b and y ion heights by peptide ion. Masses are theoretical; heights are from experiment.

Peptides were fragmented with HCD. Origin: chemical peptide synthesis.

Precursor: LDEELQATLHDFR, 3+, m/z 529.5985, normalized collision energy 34
1100.58 14 y9
987.50 36 y8
859.44 78 y7
788.40 46 y6
737.35 24 y12²⁺
728.35 7 b6
687.36 31 y5
679.84 15 y11²⁺
615.32 16 y10²⁺
574.27 41 y4
550.80 27 y9²⁺
494.25 13 y8²⁺
487.20 14 b4
437.21 24 y3
430.22 17 y7²⁺
394.71 7 y6²⁺
358.16 7 b3
344.18 4 y5²⁺
322.19 100 y2
287.64 11 y4²⁺
229.12 54 b2
219.11 3 y3²⁺
175.12 23 y1

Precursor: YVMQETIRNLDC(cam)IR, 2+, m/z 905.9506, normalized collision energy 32
1636.78 11 b13
1523.70 9 b12
1363.67 86 b11
790.39 18 y6
774.88 10 y12²⁺
580.81 19 y9²⁺
448.23 100 y3
263.14 28 b2
175.12 38 y1

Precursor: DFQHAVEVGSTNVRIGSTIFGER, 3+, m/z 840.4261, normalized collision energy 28
1173.08 3 b22²⁺
1129.09 5 y21²⁺
1080.05 2 b20²⁺
1065.06 41 y20²⁺
996.53 100 y19²⁺
979.52 2 y9
961.01 95 y18²⁺
926.44 6 b8
911.48 68 y17²⁺
866.44 4 y8
846.96 41 y16²⁺
827.37 11 b7
797.42 36 y15²⁺
768.91 6 y14²⁺
725.39 3 y13²⁺
698.33 16 b6
617.85 2 y11²⁺
599.26 35 b5
568.31 3 y10²⁺
528.22 24 b4
391.16 5 b3
263.10 7 b2
175.12 12 y1

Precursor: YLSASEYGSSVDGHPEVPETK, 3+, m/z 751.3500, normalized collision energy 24
1601.74 1 y15
1438.68 1 y14
1294.63 1 y12
1259.54 1 b12
1207.60 1 y11
1108.53 3 y10
1044.99 3 y20²⁺
993.50 4 y9
988.45 100 y19²⁺
944.93 18 y18²⁺
938.42 1 b18²⁺
909.41 39 y17²⁺
889.90 1 b17²⁺
865.90 12 y16²⁺
814.36 1 b7
801.38 26 y15²⁺
799.42 12 y7
719.84 23 y14²⁺
691.33 6 y13²⁺
651.30 2 b6
647.82 4 y12²⁺
573.32 2 y5
554.77 1 y10²⁺
522.26 2 b5
497.25 2 y9²⁺
474.26 15 y4
435.22 2 b4
364.19 10 b3
277.15 35 b2
248.16 8 y2
147.11 2 y1

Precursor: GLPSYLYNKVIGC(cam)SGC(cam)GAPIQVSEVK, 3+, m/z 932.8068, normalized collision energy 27
1897.89 1 b18
1760.87 1 y17
1661.80 3 y16
1552.78 1 b14
1548.71 10 y15
1491.69 2 y14
1465.75 2 b13
1331.66 10 y13
1313.65 14 y24²⁺
1305.72 4 b12
1265.13 9 y23²⁺
1248.70 12 b11
1244.63 14 y12
1221.61 14 y22²⁺
1211.60 1 b23²⁺
1187.61 8 y11
1168.08 2 b22²⁺
1140.08 17 y21²⁺
1135.61 15 b10
1083.54 29 y20²⁺
1036.55 3 b9
1027.58 34 y10
1002.01 11 y19²⁺
970.56 10 y9
949.45 3 b18²⁺
944.98 5 y18²⁺
913.93 1 b17²⁺
908.45 1 b8
899.52 100 y8
885.42 2 b16²⁺
880.94 1 y17²⁺
831.40 9 y16²⁺
805.41 1 b15²⁺
802.47 2 y7
794.41 3 b7
774.86 11 y15²⁺
746.35 4 y14²⁺
689.38 14 y6
666.33 3 y13²⁺
653.36 1 b12²⁺
631.34 9 b6
624.85 1 b11²⁺
622.82 2 y12²⁺
594.31 3 y11²⁺
568.31 2 b10²⁺
561.32 11 y5
518.78 1 b9²⁺
518.26 6 b5
485.78 2 y9²⁺
462.26 22 y4
450.26 19 y8²⁺
375.22 2 y3
355.20 2 b4
268.17 2 b3
246.18 8 y2
171.11 6 b2
147.11 5 y1

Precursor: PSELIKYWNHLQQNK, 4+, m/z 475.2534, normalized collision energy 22
679.85 12 y10²⁺
668.40 5 b6
634.82 22 b10²⁺
630.36 11 y5
615.80 36 y9²⁺
600.98 100 y14³⁺
584.63 6 b14³⁺
571.97 23 y13³⁺
566.30 8 b9²⁺
546.62 7 b13³⁺
540.30 13 b5
534.27 18 y8²⁺
528.96 8 y12³⁺
517.27 25 y4
503.93 6 b12³⁺
491.27 3 y11³⁺
461.25 38 b11³⁺
453.57 15 y10³⁺
441.23 8 y7²⁺
427.22 24 b4
423.55 22 b10³⁺
416.23 6 b7²⁺
410.87 23 y9³⁺
389.21 4 y3
384.21 7 y6²⁺
334.70 2 b6²⁺
315.68 8 y5²⁺
314.13 7 b3
185.09 7 b2
147.11 9 y1

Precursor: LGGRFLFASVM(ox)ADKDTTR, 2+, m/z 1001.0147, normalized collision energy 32
949.53 7 b9
862.49 8 b8
806.40 8 y7
791.46 7 b7
735.36 6 y6
644.39 7 b6
620.34 100 y5
492.24 10 y4
384.24 26 b4
377.21 94 y3
276.17 10 y2
228.13 4 b3
175.12 42 y1
171.11 4 b2

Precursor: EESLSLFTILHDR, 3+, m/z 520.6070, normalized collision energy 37
1101.61 20 y9
1014.57 11 y8
901.49 83 y7
754.42 100 y6
653.37 58 y5
651.36 1 y11²⁺
551.31 14 y9²⁺
540.29 92 y4
507.79 6 y8²⁺
451.25 30 y7²⁺
427.20 60 y3
377.71 16 y6²⁺
346.12 3 b3
327.19 9 y5²⁺
290.15 16 y2
270.65 6 y4²⁺
259.09 12 b2
214.11 6 y3²⁺
175.12 43 y1

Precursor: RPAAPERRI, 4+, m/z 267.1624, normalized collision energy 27
406.74 12 y7²⁺
371.22 19 y6²⁺
335.70 85 y5²⁺
325.20 100 b3
287.18 12 y4²⁺
254.16 40 b2
222.66 12 y3²⁺

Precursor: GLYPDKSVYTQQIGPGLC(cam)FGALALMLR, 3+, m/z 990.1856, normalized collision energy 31
1588.87 11 y15
1550.78 12 b14
1493.76 18 b13
1475.79 100 y14
1418.76 58 y13
1380.68 14 b12
1321.71 17 y12
1269.66 8 y23²⁺
1264.69 8 y11
1252.62 12 b11
1151.61 63 y10
1124.56 10 b10
1023.51 20 b9
991.58 37 y9
860.45 14 b8
852.93 7 b16²⁺
844.51 42 y8
794.94 6 y15²⁺
787.49 7 y7
747.39 7 b13²⁺
738.40 41 y14²⁺
716.45 15 y6
709.89 77 y13²⁺
690.84 15 b12²⁺
626.81 6 b11²⁺
603.36 16 y5
532.33 10 y4
512.26 5 b9²⁺
419.24 17 y3
334.18 11 b3
288.20 6 y2
175.12 17 y1
171.11 8 b2